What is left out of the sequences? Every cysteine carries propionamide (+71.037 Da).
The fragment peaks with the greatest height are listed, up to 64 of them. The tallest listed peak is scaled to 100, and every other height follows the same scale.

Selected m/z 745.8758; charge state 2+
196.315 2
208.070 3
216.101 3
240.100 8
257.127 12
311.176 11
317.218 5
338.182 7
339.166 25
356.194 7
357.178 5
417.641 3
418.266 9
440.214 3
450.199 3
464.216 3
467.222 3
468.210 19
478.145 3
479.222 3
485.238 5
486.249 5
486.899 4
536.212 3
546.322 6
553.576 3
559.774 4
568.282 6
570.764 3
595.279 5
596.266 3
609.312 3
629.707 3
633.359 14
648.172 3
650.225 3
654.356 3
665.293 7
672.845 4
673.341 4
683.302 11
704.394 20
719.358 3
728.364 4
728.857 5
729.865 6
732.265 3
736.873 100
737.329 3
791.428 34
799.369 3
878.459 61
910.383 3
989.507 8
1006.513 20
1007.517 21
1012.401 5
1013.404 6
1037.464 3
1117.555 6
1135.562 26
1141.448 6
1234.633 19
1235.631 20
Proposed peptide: QQVEQSSASQTGIK
Confidence: 99%
PTMs: none
Molecular formula: C60H103N19O25
Theoretical neutral mass: 1489.7372 Da
Share of listed intensity explained: 80%
Backbone bonds with an ion: 10 of 13
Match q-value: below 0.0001
Source protein: Serine/threonine-protein kinase WNK1 (WNK1, Q9H4A3)
Protein positions: 591-604
Species: Homo sapiens
Residues whose order the peaks leave open: G12-K14
Ions assigned:
736.873,p-H2O(2+)
878.459,y9
791.428,y8
1135.562,y11
339.166,b3-NH3
1007.517,y10 iso1
1235.631,y12 iso1
1006.513,y10
704.394,y7
468.210,b4-NH3
1234.633,y12
633.359,y6
257.127,b2
683.302,b6-NH3
418.266,y4
240.100,b2-NH3
356.194,b3
338.182,b3-H2O
568.282,y11(2+)
546.322,y5
1117.555,y11-H2O
595.279,b5-H2O
485.238,b4
317.218,y3
357.178,int. QVE
559.774,y11-NH3(2+)
673.341,y13-NH3(2+)
672.845,y13-H2O(2+)
596.266,b5-NH3
609.312,y12-NH3(2+)
467.222,b4-H2O
216.101,int. QS

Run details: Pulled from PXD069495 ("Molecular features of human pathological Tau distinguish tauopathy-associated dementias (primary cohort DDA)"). The sample derives from Homo sapiens. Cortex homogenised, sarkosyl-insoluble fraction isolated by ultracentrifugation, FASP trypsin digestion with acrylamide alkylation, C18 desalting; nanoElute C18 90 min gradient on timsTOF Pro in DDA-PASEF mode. Protein cleavage by trypsin. Instrument: timsTOF Pro.